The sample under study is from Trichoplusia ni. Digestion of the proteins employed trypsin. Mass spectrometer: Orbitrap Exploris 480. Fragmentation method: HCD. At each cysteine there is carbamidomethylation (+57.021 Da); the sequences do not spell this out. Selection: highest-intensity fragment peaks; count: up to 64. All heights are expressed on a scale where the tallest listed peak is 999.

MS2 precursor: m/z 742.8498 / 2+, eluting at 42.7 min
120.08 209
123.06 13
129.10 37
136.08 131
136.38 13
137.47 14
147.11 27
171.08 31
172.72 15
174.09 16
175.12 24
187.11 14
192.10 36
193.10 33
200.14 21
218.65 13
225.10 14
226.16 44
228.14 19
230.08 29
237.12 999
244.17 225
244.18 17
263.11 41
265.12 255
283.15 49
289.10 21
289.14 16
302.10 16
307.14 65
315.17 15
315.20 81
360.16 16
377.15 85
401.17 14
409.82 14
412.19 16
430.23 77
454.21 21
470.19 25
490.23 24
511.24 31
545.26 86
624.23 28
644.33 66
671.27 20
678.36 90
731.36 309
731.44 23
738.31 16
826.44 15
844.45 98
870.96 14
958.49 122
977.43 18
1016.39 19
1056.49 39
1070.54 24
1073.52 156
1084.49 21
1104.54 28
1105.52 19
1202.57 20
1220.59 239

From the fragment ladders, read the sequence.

The precursor, m/z 742.8498 with charge state 2+, has neutral mass 1483.685 Da.

Reading from the C-terminal end, the y series starts at water plus a proton (19.018):
y1 147.11: +128.09 = K
y2 244.17: +97.06 = P
y3 315.20: +71.03 = A
y4 430.23: +115.03 = D
y5 545.26: +115.03 = D
y6 644.33: +99.07 = V
y7 731.36: +87.03 = S
y8 844.45: +113.09 = L/I
y9 958.49: +114.04 = N
y10 1073.52: +115.03 = D
y11 1220.59: +147.07 = F
Last y -> MH+ (whole peptide): 264.10 = a gap, perhaps T + Y

b series, read from the N-terminus, starting from a proton (1.007):
b2 265.12: +264.11 = a gap, perhaps T + Y
b3 412.19: +147.07 = F

The steps fix <gap 264.11>FDNLSVDDAPK, where a mass stands for residues that they leave open. Read L as L or I.

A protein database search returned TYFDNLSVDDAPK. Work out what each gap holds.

Gap 264.11 -> TY (264.111)
Total: 1483.683 Da calculated, 1483.685 Da from the precursor.

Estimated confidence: high, 99%
Peak identities: a2 at 237.12; y7 at 731.36; b2 at 265.12; y11 at 1220.59; y2 at 244.17; F immonium at 120.08; y10 at 1073.52; Y immonium at 136.08; y9 at 958.49; y8 at 844.45; y5 at 545.26; int(FDN) at 377.15; y3 at 315.20; y4 at 430.23; y6 at 644.33; y2-H2O at 226.16; int(FD) at 263.11; y10-NH3 at 1056.49; y1-H2O at 129.10; int(DN) at 230.08; b5-NH3 at 624.23; y1 at 147.11; int(FDNL) at 490.23; int(NL-CO) at 200.14; y11-H2O at 1202.57; int(NL) at 228.14; b3 at 412.19; y8-H2O at 826.44; int(NLS) at 315.17; int(SV) at 187.11; int(VDDA) at 401.17